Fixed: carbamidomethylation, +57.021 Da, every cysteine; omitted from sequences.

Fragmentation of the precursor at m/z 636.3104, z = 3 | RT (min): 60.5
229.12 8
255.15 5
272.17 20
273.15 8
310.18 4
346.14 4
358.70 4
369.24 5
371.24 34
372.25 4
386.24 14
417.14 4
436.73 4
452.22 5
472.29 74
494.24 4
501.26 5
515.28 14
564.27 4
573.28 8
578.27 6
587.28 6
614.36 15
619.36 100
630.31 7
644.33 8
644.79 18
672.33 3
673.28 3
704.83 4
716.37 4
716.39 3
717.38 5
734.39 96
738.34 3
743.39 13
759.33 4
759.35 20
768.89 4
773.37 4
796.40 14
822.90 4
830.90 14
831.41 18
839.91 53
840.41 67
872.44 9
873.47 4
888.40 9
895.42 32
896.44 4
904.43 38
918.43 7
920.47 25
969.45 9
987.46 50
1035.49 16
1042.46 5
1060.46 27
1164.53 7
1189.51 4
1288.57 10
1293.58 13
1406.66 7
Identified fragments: y4 (472.29), y5 (619.36), y5(2+) (310.18), y6 (734.39), y7 (920.47), y8 (1035.49), y9 (1164.53), y10 (1293.58), y11 (1406.66), y13(2+) (796.40), y14(2+) (839.91), y15(2+) (904.43), b2 (229.12), b5 (501.26), b6 (614.36), b7 (743.39), b8 (872.44), b8(2+) (436.73), b9 (987.46), b9(2+) (494.24), b10(2+) (587.28), b11 (1288.57), b11(2+) (644.79), y6-18 (716.37), y7-17(2+) (452.22), y12-17(2+) (759.35), y14-18(2+) (830.90), y14-17(2+) (831.41), y15-18(2+) (895.42), b9-18 (969.45), b10-18(2+) (578.27), precursor-18(3+) (630.31), internal SGKL (386.24), internal DWD (417.14), y14(2+) M+1 (840.41)
Candidate sequences: {"VESGKLEEDWDFT[Formyl]VPK": "85%", "something else": "15%"}
Mods: formylation on T13; Formula: C86H127N19O30; Theoretical neutral mass: 1905.8996 Da; Mass error: +5.1 ppm; Bonds covered: 11 of 15; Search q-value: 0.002

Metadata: Sample organism: Adineta vaga. Recorded for this sample: material: whole animal soluble protein extract. Peptides were generated by digestion with trypsin. Instrument = timsTOF Pro.